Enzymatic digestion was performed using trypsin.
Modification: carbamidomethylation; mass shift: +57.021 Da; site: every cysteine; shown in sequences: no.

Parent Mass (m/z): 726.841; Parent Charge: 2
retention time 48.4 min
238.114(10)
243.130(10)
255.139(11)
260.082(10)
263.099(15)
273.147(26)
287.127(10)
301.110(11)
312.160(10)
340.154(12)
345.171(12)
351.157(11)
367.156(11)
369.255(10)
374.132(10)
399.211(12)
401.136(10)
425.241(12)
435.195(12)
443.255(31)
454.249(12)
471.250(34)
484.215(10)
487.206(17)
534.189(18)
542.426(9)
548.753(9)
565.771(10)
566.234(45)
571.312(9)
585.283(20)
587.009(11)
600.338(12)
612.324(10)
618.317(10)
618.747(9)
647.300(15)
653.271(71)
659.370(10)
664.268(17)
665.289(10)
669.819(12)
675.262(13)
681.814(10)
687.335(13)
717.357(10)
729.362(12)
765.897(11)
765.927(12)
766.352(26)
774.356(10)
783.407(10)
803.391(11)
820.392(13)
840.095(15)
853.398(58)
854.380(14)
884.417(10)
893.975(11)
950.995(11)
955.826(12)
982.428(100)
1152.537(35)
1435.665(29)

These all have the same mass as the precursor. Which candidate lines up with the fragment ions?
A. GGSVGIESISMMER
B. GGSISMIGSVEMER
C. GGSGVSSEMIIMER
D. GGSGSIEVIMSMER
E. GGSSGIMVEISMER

Final answer: A, GGSVGIESISMMER.

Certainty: confident
Annotation: 435.195 y3 | 566.234 y4 | 653.271 y5 | 766.352 y6 | 853.398 y7 | 982.428 y8 | 1152.537 y10 | 669.819 y12(2+) | 471.250 b6 | 687.335 b8 | 340.154 b5-H2O